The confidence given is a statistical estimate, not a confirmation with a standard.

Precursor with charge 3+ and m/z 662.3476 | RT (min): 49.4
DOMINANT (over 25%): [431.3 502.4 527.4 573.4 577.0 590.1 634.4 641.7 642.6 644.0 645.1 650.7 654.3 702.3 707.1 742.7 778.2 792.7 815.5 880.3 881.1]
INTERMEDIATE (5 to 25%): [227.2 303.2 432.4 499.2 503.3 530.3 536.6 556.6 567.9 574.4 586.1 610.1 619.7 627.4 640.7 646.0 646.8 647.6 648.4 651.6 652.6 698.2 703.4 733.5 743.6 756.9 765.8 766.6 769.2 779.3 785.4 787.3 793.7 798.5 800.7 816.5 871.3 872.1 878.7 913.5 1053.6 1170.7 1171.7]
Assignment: IITDNDLQGTVLEAAQQR
Match confidence: 99%
Competing matches: none in contention
Elemental formula: C83H141N25O31
Share of listed intensity explained: 54%
Bonds covered: 9 of 17
Source protein: ATP-dependent RNA helicase (Tb04.1H19.1490, D6XFK8)
Residues: 143-160
Precursor neutral mass: 1984.021 Da
Peak identities: 227.2 [b2]; 303.2 [y2]; 431.3 [y3]; 432.4 [y3 M+1]; 502.4 [y4]; 503.3 [y4 M+1]; 527.4 [b10-H2O 2+]; 536.6 [b10 2+ or y10 2+]; 573.4 [y5]; 574.4 [y5 M+1]; 577.0 [b11-H2O 2+]; 586.1 [b11 2+]; 642.6 [b12 2+]; 702.3 [y6]; 703.4 [y6 M+1]; 707.1 [b13 2+]; 733.5 [b14-H2O 2+]; 742.7 [b14 2+]; 778.2 [b15 2+]; 785.4 [b7]; 815.5 [y7]; 816.5 [y7 M+1]; 880.3 [y16 2+]; 913.5 [b8]; 1170.7 [b11]

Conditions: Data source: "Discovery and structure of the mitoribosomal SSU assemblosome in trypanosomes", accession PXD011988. The sample under study is from Trypanosoma brucei brucei TREU927. Conditions of this sample: strain: TREU927; material: affinity-purified mitoribosomal small subunit assembly intermediate. Digestion enzyme: trypsin. Instrument | LTQ Orbitrap Elite. Fragments were measured at unit resolution, so match them within 0.5 m/z.